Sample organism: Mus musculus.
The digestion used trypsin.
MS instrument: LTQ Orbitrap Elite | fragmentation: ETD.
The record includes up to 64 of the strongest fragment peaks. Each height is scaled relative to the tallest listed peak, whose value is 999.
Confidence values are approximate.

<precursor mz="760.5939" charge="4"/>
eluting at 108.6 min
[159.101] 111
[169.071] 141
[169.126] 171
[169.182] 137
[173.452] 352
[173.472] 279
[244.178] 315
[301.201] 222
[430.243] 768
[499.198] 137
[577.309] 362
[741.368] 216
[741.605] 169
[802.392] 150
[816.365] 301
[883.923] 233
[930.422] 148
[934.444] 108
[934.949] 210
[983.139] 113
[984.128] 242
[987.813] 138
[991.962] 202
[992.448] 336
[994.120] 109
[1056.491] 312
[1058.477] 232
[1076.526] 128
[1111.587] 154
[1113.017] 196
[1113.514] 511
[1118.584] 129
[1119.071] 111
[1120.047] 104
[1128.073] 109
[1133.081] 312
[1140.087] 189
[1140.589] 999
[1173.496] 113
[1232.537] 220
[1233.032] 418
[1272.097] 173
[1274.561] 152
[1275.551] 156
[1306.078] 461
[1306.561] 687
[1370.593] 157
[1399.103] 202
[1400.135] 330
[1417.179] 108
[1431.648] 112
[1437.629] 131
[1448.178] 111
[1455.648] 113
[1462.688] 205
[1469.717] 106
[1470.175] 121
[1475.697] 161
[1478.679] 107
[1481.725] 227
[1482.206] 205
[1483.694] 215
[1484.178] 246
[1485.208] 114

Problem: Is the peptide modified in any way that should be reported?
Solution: Yes. Modification list: carbamidomethylation on C3 and carbamidomethylation on C19.

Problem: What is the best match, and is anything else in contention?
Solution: YGC(+57.02)TFIGNQDTYETHLETC(+57.02)RFEGLK (very high, 99%)

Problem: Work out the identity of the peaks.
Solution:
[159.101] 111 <unassigned>
[169.071] 141 <unassigned>
[169.126] 171 <unassigned>
[169.182] 137 <unassigned>
[173.452] 352 <unassigned>
[173.472] 279 <unassigned>
[244.178] 315 <z2>
[301.201] 222 <z3>
[430.243] 768 <z4>
[499.198] 137 <c4>
[577.309] 362 <z5>
[741.368] 216 <unassigned>
[741.605] 169 <unassigned>
[802.392] 150 <z13++>
[816.365] 301 <c7>
[883.923] 233 <z14++>
[930.422] 148 <c8>
[934.444] 108 <z15++>
[934.949] 210 <z15++ 13C>
[983.139] 113 <unassigned>
[984.128] 242 <unassigned>
[987.813] 138 <unassigned>
[991.962] 202 <z16++>
[992.448] 336 <unassigned>
[994.120] 109 <unassigned>
[1056.491] 312 <unassigned>
[1058.477] 232 <c9>
[1076.526] 128 <unassigned>
[1111.587] 154 <unassigned>
[1113.017] 196 <z18++>
[1113.514] 511 <z18++ 13C>
[1118.584] 129 <unassigned>
[1119.071] 111 <unassigned>
[1120.047] 104 <unassigned>
[1128.073] 109 <unassigned>
[1133.081] 312 <unassigned>
[1140.087] 189 <unassigned>
[1140.589] 999 <unassigned>
[1173.496] 113 <c10>
[1232.537] 220 <c20++>
[1233.032] 418 <c20++ 13C>
[1272.097] 173 <unassigned>
[1274.561] 152 <c11>
[1275.551] 156 <unassigned>
[1306.078] 461 <c21++>
[1306.561] 687 <unassigned>
[1370.593] 157 <c22++>
[1399.103] 202 <c23++>
[1400.135] 330 <unassigned>
[1417.179] 108 <unassigned>
[1431.648] 112 <unassigned>
[1437.629] 131 <c12>
[1448.178] 111 <unassigned>
[1455.648] 113 <c24++>
[1462.688] 205 <unassigned>
[1469.717] 106 <unassigned>
[1470.175] 121 <unassigned>
[1475.697] 161 <unassigned>
[1478.679] 107 <unassigned>
[1481.725] 227 <unassigned>
[1482.206] 205 <unassigned>
[1483.694] 215 <unassigned>
[1484.178] 246 <unassigned>
[1485.208] 114 <unassigned>

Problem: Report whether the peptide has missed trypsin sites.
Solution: 1, after R20.

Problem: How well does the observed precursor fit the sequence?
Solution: By calculation the m/z is 760.5957, which means an error of -2.4 ppm.